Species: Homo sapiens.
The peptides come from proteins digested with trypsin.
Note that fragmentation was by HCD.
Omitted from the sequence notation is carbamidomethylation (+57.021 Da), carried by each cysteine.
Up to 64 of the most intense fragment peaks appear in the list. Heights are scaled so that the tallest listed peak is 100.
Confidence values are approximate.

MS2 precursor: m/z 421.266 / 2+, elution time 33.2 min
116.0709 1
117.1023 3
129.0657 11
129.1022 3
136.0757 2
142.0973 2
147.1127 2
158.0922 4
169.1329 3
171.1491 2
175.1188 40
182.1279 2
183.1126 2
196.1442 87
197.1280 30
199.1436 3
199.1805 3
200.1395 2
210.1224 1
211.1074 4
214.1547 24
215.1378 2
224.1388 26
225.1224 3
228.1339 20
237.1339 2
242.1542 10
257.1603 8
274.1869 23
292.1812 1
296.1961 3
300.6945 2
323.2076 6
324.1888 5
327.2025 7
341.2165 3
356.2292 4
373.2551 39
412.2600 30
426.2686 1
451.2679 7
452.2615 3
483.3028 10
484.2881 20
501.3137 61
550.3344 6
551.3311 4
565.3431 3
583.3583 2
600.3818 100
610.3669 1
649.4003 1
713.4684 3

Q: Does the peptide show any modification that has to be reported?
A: No, nothing to report.

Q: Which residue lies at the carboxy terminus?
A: Arginine, written R.

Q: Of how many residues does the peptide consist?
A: It has 7 residues.

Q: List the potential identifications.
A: QIVQVVR
Confidence: 99%

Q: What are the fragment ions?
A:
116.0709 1 unknown
117.1023 3 unknown
129.0657 11 unknown
129.1022 3 unknown
136.0757 2 unknown
142.0973 2 unknown
147.1127 2 unknown
158.0922 4 y1-NH3
169.1329 3 unknown
171.1491 2 internal VV-CO
175.1188 40 y1
182.1279 2 unknown
183.1126 2 unknown
196.1442 87 unknown
197.1280 30 unknown
199.1436 3 internal VV
199.1805 3 unknown
200.1395 2 internal VQ-CO
210.1224 1 unknown
211.1074 4 unknown
214.1547 24 a2
215.1378 2 unknown
224.1388 26 b2-H2O
225.1224 3 b2-NH3
228.1339 20 internal VQ
237.1339 2 unknown
242.1542 10 unknown
257.1603 8 y2-NH3
274.1869 23 y2
292.1812 1 y5-NH3(2+)
296.1961 3 unknown
300.6945 2 y5(2+)
323.2076 6 b3-H2O
324.1888 5 b3-NH3
327.2025 7 internal VQV
341.2165 3 b3
356.2292 4 y3-NH3
373.2551 39 y3
412.2600 30 parent-H2O(2+)
426.2686 1 internal VQVV
451.2679 7 b4-H2O
452.2615 3 unknown
483.3028 10 y4-H2O
484.2881 20 y4-NH3
501.3137 61 y4
550.3344 6 b5-H2O
551.3311 4 unknown
565.3431 3 unknown
583.3583 2 y5-NH3
600.3818 100 y5
610.3669 1 unknown
649.4003 1 b6-H2O
713.4684 3 y6

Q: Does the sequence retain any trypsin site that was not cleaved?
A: No, none.